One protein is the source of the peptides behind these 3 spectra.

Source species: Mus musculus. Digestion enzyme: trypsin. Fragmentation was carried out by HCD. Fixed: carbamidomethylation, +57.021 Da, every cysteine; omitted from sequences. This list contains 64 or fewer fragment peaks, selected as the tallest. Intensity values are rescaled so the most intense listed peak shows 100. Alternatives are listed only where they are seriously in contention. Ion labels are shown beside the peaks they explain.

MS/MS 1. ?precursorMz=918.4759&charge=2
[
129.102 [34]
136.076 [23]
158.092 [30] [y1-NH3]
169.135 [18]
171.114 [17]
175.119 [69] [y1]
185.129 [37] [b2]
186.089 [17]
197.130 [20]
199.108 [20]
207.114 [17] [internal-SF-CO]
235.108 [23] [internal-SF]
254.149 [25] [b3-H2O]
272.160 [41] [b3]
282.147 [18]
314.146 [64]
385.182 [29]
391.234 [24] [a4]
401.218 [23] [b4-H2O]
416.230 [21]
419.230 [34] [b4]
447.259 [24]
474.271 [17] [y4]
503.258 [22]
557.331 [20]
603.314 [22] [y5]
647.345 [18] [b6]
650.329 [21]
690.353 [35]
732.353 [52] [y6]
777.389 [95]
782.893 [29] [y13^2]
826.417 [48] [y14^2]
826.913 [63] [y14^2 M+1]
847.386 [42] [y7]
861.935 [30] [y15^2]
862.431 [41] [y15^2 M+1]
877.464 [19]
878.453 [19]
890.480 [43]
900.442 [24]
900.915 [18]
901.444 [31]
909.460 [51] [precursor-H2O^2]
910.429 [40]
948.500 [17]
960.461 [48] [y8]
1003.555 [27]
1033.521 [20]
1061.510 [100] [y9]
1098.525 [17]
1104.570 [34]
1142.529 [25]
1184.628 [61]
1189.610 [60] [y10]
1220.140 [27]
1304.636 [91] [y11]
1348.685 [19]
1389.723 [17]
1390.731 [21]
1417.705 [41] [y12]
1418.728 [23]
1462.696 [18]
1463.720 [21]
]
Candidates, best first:
#1 IASFLDKTLDEEALDR (confidence 0.99)

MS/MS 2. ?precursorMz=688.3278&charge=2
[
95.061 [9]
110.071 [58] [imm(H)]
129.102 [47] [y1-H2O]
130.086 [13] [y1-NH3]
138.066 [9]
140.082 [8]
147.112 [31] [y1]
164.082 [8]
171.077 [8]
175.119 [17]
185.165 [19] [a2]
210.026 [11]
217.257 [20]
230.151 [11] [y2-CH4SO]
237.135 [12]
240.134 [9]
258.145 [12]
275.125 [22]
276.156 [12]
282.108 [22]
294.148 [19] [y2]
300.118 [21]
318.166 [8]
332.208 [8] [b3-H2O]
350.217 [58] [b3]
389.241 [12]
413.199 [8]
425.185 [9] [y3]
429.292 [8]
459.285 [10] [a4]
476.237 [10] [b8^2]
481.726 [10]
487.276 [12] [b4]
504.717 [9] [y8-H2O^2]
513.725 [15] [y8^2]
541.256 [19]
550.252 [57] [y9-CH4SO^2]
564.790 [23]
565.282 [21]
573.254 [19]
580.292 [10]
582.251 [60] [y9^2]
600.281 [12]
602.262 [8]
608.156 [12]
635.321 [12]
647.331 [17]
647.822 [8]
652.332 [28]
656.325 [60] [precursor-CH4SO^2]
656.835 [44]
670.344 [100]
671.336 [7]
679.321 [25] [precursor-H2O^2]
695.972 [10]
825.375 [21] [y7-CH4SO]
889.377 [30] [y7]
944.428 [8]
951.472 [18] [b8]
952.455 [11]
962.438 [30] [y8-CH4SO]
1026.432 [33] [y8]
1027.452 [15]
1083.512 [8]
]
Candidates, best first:
#1 IVHHTSFEMM(ox)K (confidence 0.90)
#2 IVHHTSFEM(ox)MK (confidence 0.05)

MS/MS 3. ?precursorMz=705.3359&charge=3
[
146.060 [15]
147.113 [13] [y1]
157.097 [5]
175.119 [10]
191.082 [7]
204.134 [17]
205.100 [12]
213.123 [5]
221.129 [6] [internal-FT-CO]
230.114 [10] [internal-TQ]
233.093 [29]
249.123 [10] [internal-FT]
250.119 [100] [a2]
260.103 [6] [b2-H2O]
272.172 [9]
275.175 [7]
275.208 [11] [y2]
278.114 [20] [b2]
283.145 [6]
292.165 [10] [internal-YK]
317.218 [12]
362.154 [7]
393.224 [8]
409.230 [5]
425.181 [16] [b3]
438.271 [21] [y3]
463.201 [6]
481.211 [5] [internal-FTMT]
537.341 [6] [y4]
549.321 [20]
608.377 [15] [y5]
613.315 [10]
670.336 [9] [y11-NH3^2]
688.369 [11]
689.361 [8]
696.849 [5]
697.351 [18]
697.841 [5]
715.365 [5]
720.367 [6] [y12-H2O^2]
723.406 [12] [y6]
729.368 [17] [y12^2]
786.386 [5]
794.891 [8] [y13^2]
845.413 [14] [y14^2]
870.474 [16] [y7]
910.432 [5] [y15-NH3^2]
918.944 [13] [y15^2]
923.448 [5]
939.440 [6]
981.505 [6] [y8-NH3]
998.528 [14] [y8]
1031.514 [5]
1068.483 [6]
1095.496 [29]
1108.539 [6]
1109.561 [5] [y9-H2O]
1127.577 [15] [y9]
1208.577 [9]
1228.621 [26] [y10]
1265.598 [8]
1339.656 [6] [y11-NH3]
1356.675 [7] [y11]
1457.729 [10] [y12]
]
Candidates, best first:
#1 NYFTMTQTEQFDAVYKK (confidence 0.99)

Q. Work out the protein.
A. Sulfotransferase 1B1 (Sult1b1, Q9QWG7).

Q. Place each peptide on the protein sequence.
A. IASFLDKTLDEEALDR (208-223), IVHHTSFEMMK (224-234), NYFTMTQTEQFDAVYKK (267-283).

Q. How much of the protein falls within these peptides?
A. Together they cover 44 out of 299 residues (15%).